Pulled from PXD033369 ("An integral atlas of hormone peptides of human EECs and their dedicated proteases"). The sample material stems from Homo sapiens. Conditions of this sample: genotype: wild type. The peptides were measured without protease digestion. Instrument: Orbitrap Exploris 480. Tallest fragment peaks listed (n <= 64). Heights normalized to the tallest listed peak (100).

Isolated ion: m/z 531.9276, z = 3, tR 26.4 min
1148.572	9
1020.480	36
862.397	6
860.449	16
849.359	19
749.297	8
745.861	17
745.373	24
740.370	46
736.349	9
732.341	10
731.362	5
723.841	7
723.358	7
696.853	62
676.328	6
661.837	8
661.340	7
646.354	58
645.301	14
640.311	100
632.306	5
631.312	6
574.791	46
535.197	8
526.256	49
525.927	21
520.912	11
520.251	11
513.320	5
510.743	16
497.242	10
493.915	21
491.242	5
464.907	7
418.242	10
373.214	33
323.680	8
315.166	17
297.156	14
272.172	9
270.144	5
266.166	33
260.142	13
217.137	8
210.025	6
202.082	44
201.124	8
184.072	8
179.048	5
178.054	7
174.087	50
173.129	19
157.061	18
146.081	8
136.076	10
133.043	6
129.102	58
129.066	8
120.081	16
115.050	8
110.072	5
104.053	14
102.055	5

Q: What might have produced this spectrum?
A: NSIMKC(cam)DVDIRKD
Chance of being right: 90%

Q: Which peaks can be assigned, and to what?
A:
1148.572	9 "y(9)"
1020.480	36 "y(8)"
862.397	6 "none"
860.449	16 "y(7)"
849.359	19 "b(7)"
749.297	8 "none"
745.861	17 "none"
745.373	24 "none"
740.370	46 "y(12) 2+"
736.349	9 "none"
732.341	10 "none"
731.362	5 "y(12)-H2O 2+"
723.841	7 "none"
723.358	7 "none"
696.853	62 "y(11) 2+"
676.328	6 "none"
661.837	8 "none"
661.340	7 "none"
646.354	58 "y(5)"
645.301	14 "none"
640.311	100 "y(10) 2+"
632.306	5 "none"
631.312	6 "y(10)-H2O 2+"
574.791	46 "y(9) 2+"
535.197	8 "int MKC(cam)D"
526.256	49 "precursor-NH3 3+"
525.927	21 "precursor-H2O 3+"
520.912	11 "none"
520.251	11 "none"
513.320	5 "y(4)-H2O"
510.743	16 "y(8) 2+"
497.242	10 "none"
493.915	21 "y(12) 3+"
491.242	5 "none"
464.907	7 "y(11) 3+"
418.242	10 "y(3)"
373.214	33 "y(6) 2+"
323.680	8 "y(5) 2+"
315.166	17 "b(3)"
297.156	14 "b(3)-H2O"
272.172	9 "none"
270.144	5 "none"
266.166	33 "y(4) 2+"
260.142	13 "int MK"
217.137	8 "none"
210.025	6 "none"
202.082	44 "b(2)"
201.124	8 "int SI"
184.072	8 "b(2)-H2O"
179.048	5 "none"
178.054	7 "none"
174.087	50 "a(2)"
173.129	19 "int SI-CO"
157.061	18 "none"
146.081	8 "none"
136.076	10 "none"
133.043	6 "imm. C(cam)"
129.102	58 "none"
129.066	8 "none"
120.081	16 "none"
115.050	8 "none"
110.072	5 "none"
104.053	14 "imm. M"
102.055	5 "none"